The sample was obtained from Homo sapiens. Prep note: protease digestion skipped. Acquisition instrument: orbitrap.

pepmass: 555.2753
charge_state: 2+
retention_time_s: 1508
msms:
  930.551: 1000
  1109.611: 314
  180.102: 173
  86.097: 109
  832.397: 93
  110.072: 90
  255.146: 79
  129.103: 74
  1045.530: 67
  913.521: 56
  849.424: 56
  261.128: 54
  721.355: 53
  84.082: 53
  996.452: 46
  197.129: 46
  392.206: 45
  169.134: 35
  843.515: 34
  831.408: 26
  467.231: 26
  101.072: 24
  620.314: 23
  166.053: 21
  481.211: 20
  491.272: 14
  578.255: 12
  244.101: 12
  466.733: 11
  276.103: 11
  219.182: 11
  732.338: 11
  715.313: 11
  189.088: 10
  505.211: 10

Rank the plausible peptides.
LM[Oxidation]QTEVHHV
P(correct): 0.99

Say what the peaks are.
86.097 is immonium L/I, 101.072 is immonium Q, 110.072 is immonium H, 197.129 is b2-CH4SO, 255.146 is y2, 261.128 is b2, 392.206 is y3, 491.272 is y4, 620.314 is y5, 721.355 is y6, 831.408 is y7-H2O, 832.397 is y7-NH3, 849.424 is y7, 996.452 is y8

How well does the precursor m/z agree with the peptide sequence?
The error is +2.3 ppm relative to the theoretical m/z of 555.2740.